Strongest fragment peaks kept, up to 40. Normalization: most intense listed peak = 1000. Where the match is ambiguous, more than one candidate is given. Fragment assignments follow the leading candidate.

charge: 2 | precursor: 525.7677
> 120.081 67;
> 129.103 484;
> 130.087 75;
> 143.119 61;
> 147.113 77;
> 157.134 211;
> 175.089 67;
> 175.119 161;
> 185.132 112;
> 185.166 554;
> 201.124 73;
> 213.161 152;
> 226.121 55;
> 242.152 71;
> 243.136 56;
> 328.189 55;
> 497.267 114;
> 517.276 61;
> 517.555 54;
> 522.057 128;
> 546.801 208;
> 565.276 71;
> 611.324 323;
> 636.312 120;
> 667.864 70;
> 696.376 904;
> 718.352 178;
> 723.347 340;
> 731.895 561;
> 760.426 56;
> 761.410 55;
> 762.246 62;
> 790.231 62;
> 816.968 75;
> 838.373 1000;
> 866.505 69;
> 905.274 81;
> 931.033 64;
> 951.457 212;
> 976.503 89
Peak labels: Imm-F 120.081, y1 175.119, a2 185.166, b2 213.161, b3 328.189, y4 565.276, y5 636.312, y6 723.347, y7 838.373, y8 951.457
Putative peptide: VLDSAQFDR (99%)
Matched intensity: 37% | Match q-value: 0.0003 | From protein: Chemotaxis protein (C3Y92_18245, A0A4P6HP75) | Residues the ladder does not order: Q6-D8

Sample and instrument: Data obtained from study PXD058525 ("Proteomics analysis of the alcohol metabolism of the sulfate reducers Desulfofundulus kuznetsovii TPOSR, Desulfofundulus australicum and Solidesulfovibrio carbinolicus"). Conditions of this sample: material: cells; genotype: wild type; treatment: electron donor: ethanol; dose: 20 mM; medium: sulfate basal medium with cobalt and vitamin B12; time: mid-exponential phase. Digestion of the proteins employed trypsin. For these measurements the instrument was Orbitrap Exploris 480 and fragmentation was done by HCD.